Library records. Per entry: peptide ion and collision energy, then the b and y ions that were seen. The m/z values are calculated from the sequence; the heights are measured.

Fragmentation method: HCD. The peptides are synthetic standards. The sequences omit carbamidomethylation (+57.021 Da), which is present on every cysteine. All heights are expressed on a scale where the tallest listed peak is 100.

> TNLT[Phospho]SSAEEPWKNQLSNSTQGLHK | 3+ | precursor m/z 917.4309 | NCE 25
147.113 9 y1
216.098 46 b2
284.172 13 y2
329.182 18 b3
663.842 10 y12²⁺
727.889 15 y13²⁺
770.416 14 y7
833.859 24 b14²⁺
869.455 100 y15²⁺
884.458 21 y8
890.401 19 b15²⁺
933.977 39 y16²⁺
971.490 48 y9
998.498 29 y17²⁺
1013.382 16 b9
1034.016 45 y18²⁺
1077.532 63 y19²⁺
1084.575 21 y10
1121.048 48 y20²⁺
1211.555 22 y21²⁺
1268.097 15 y22²⁺
1326.676 10 y12

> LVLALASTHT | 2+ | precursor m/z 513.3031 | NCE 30
120.066 9 y1
213.160 100 b2
257.124 25 y2
315.166 6 y6²⁺
326.244 29 b3
358.172 10 y3
397.281 18 b4
407.227 6 y8²⁺
445.204 23 y4
510.365 3 b5
516.241 43 y5
629.325 53 y6
700.362 54 y7
813.446 96 y8
912.515 7 y9

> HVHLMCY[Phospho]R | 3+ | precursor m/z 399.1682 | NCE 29
175.119 15 y1
187.600 14 b3²⁺
237.135 29 b2
244.142 9 b4²⁺
355.114 6 y4²⁺
374.194 44 b3
418.149 17 y2
480.185 5 y6²⁺
487.278 18 b4
529.719 2 y7²⁺
578.179 100 y3
709.220 69 y4
822.304 15 y5

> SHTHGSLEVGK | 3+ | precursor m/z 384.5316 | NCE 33
147.113 68 y1
204.134 100 y2
225.098 46 b2
232.106 50 b4²⁺
260.617 32 b5²⁺
303.203 55 y3
304.133 38 b6²⁺
326.146 14 b3
360.675 18 b7²⁺
413.725 11 y8²⁺
425.196 23 b8²⁺
432.245 26 y4
463.205 8 b4
464.248 5 y9²⁺
520.226 14 b5
545.329 11 y5
607.258 23 b6
632.361 7 y6
689.383 15 y7
720.342 10 b7
849.385 21 b8

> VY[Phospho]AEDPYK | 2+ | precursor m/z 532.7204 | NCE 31
147.113 28 y1
310.176 18 y2
343.105 69 b2
407.229 100 y3
414.142 22 b3
483.186 38 y7²⁺
543.185 14 b4
651.298 6 y5
658.212 36 b5
722.336 52 y6
755.265 3 b6
965.365 90 y7

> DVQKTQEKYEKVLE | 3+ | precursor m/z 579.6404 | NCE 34
148.060 100 y1
215.103 61 b2
261.145 84 y2
343.161 17 b3
360.213 3 y3
390.711 1 y6²⁺
454.758 5 y7²⁺
471.256 4 b4
479.254 1 b8²⁺
488.308 10 y4
519.279 3 y8²⁺
572.304 6 b5
583.309 2 y9²⁺
617.350 9 y5
633.832 9 y10²⁺
697.880 11 y11²⁺
700.362 4 b6
738.888 8 b12²⁺
761.909 8 y12²⁺
780.414 13 y6
795.430 2 b13²⁺
829.405 4 b7
957.500 2 b8
1037.551 3 y8

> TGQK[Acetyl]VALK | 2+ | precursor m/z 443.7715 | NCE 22
147.113 50 y1
159.076 45 b2
260.197 29 y2
287.135 22 b3
331.234 44 y3
364.737 81 y6²⁺
393.248 62 y7²⁺
430.302 41 y4
457.241 25 b4
556.309 20 b5
600.408 100 y5
627.346 20 b6
728.466 72 y6
740.430 24 b7
785.488 57 y7

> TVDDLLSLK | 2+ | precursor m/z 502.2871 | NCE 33
147.113 39 y1
201.123 38 b2
260.197 16 y2
316.150 5 b3
347.229 31 y3
431.177 5 b4
460.313 11 y4
544.261 6 b5
573.397 13 y5
688.424 15 y6
803.451 100 y7
902.519 9 y8

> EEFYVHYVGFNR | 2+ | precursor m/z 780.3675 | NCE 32
175.119 9 y1
259.092 49 b2
289.162 4 y2
406.161 42 b3
436.230 4 y3
446.725 43 y7²⁺
493.252 33 y4
496.259 9 y8²⁺
569.224 10 b4
577.791 8 y9²⁺
592.320 42 y5
651.325 13 y10²⁺
668.293 4 b5
715.846 3 y11²⁺
755.383 73 y6
805.352 8 b6
892.442 100 y7
968.415 5 b7
991.511 36 y8
1067.483 2 b8
1154.574 16 y9
1301.643 6 y10

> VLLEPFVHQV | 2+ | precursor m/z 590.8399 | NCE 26
213.160 55 b2
246.145 2 y2
326.244 20 b3
363.700 22 y6²⁺
383.204 17 y3
455.286 12 b4
482.272 4 y4
484.764 3 y8²⁺
541.306 1 y9²⁺
629.341 3 y5
726.393 100 y6
855.436 21 y7
968.520 52 y8
1081.604 4 y9